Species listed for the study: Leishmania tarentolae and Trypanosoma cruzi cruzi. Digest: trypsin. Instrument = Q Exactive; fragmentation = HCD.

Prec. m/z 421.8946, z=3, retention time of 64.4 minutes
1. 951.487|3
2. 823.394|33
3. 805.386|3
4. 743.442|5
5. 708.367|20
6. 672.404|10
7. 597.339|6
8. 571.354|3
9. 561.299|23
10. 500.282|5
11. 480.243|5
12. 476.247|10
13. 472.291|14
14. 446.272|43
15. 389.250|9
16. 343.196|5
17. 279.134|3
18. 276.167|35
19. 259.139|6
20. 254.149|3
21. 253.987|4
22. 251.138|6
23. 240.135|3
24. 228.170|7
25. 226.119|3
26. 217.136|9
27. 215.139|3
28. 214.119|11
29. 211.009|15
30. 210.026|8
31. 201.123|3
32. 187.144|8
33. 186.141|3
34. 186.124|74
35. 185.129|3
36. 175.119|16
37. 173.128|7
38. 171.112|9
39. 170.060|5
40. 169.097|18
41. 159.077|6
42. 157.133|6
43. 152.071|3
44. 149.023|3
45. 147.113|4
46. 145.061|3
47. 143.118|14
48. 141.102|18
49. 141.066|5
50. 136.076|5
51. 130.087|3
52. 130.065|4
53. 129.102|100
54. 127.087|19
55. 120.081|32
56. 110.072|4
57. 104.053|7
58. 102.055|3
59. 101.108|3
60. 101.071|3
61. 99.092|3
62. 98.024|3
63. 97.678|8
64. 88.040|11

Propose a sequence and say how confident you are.
NVVKDFN(deam)GITR
Reliability: very high

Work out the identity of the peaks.
| m/z | ion |
|---|---|
| 88.040 | Imm-D |
| 101.108 | Imm-K |
| 120.081 | Imm-F |
| 143.118 | GI-CO internal |
| 171.112 | GI internal |
| 175.119 | y(1) |
| 186.124 | a(2) |
| 187.144 | IT-CO internal |
| 214.119 | b(2) |
| 215.139 | IT internal |
| 228.170 | VK internal |
| 259.139 | y(2)-NH3 |
| 276.167 | y(2) |
| 343.196 | VKD internal |
| 389.250 | y(3) |
| 446.272 | y(4) |
| 476.247 | y(8)^2+ |
| 561.299 | y(5) |
| 708.367 | y(6) |
| 805.386 | y(7)-H2O |
| 823.394 | y(7) |
| 951.487 | y(8) |

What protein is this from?
GTP-binding protein-like protein (LtaPh_2602600, A0A640KJ98, Leishmania tarentolae), residues 166 to 176.

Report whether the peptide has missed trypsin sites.
1, on the C-terminal side of K4.

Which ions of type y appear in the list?
y1, y2, y3, y4, y5, y6, y7 and y8.

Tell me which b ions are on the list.
b2.